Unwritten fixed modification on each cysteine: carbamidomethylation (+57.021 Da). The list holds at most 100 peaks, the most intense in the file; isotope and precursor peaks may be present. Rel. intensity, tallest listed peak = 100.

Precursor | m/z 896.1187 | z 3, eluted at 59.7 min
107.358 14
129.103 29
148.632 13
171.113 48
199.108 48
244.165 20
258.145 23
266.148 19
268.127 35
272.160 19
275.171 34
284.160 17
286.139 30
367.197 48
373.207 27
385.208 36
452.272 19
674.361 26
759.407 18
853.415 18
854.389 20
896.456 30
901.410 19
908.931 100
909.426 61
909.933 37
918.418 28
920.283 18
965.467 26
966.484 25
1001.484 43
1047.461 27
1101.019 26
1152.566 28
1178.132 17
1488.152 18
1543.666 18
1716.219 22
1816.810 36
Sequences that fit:
* TPSVTSLALPTTVEELEDEGARDQK [90%]
Modified residues: none
Monoisotopic mass: 2685.3345 Da
Explained intensity: 65%
Source protein: U3 small nucleolar RNA-associated protein 14 homolog A (Utp14a, Q640M1)
Protein positions: 565-589
Neutral mass: 2685.334 Da
Fragment matches:
mz,ion
129.10,y1-H2O
171.11,a2
199.11,b2
258.15,a3
266.15,internal PSV-H2O
268.13,b3-H2O
272.16,internal SLA
275.17,y2
284.16,internal PSV
286.14,b3
367.20,b4-H2O
373.21,internal TSLA
385.21,b4
674.36,y6
901.41,y8-NH3
908.93,y16 2+
909.43,y16 2+ isotope
909.93,y16 2+ 2nd isotope
918.42,y8
965.47,y17 2+
1047.46,y9

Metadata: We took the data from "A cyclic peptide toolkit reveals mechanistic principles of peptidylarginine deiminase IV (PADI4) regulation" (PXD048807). Sample from Mus musculus. The sample: strain: E14 mouse embryonic stem cells; material: cell lysate; genotype: stable expression of human PADI4; extract: cyclic peptide pull-down. Protein digestion was performed with trypsin. Instrument: Q Exactive (fragmentation by HCD).